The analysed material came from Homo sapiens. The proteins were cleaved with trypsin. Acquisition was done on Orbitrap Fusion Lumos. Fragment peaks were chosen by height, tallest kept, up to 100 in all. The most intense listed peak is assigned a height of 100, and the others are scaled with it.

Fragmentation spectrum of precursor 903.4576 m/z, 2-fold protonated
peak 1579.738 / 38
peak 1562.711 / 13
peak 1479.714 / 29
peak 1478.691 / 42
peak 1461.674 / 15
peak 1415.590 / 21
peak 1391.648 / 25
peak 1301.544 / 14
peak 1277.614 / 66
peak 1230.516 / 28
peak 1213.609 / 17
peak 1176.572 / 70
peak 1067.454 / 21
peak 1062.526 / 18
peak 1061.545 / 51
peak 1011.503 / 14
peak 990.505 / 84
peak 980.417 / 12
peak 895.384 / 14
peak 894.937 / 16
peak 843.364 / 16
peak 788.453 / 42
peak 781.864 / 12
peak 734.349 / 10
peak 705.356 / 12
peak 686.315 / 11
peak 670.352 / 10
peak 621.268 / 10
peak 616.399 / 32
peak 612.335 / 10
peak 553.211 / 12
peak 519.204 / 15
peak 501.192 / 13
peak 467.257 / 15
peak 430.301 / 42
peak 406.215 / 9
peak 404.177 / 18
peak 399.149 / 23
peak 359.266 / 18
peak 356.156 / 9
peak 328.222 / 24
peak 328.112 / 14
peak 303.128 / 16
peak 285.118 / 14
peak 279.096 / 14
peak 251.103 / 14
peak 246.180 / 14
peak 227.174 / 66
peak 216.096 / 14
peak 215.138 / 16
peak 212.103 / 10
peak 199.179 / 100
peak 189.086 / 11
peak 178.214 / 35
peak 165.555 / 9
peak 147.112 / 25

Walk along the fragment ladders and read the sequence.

The 2+ precursor ion, m/z 903.4576, has neutral mass 1804.901 Da.

y ions read from the C-terminal end; the starting point is water plus a proton (19.018):
y1 147.112: +128.094 = K
y2 246.180: +99.068 = V
y3 359.266: +113.086 = L/I
y4 430.301: +71.035 = A
y? 616.399: +186.098 = possibly W, or S + V
y? 788.453: +172.054 = possibly D + G
y? 990.505: +202.052 = possibly D + S
y? 1061.545: +71.040 = A
y? 1176.572: +115.027 = D
y? 1277.614: +101.042 = T
y? 1391.648: +114.034 = N
y? 1478.691: +87.043 = S
y? 1579.738: +101.047 = T
Difference between MH+ and the last y ion: 226.17 = perhaps L/I + L/I

Start at 1.007 (a proton) and follow the b series from the N-terminus:
b2 227.174: +226.167 = perhaps L/I + L/I
b3 328.222: +101.048 = T

Putting the steps together: [226.167 Da]TSNTDA[202.052 Da][172.054 Da][186.098 Da]ALVK. This is not a full sequence. L = Leu or Ile.

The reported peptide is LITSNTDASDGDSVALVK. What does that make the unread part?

226.167: LI, 226.168 by calculation
202.052: SD, 202.059 by calculation
172.054: GD, 172.048 by calculation
186.098: SV, 186.100 by calculation
Peptide mass: 1804.905 Da (calculated).

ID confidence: 0.99
Fragment ions:
147.112 → y1 +K
246.180 → y2 +V
359.266 → y3 +L
430.301 → y4 +A
616.399 → y6 +SV
788.453 → y8 +GD
990.505 → y10 +SD
1061.545 → y11 +A
1176.572 → y12 +D
1277.614 → y13 +T
1391.648 → y14 +N
1478.691 → y15 +S
1579.738 → y16 +T
227.174 → b2 +LI
328.222 → b3 +T
1461.674 → y15-NH3
1562.711 → y16-NH3
781.864 → y16-NH3(2+)
612.335 → b6-H2O
199.179 → a2
894.937 → p-NH3(2+)
189.086 → internal TS
215.138 → internal IT
216.096 → internal NT
285.118 → internal TSN-H2O
303.128 → internal TSN
404.177 → internal TSNT
Likely also present: DYINAYSHTMSEYGR, charge 2, m/z 903.89; its peaks: b2 279.096, y7 843.364, y8 980.417, y9 1067.454, y10 1230.516, y11 1301.544, y12 1415.590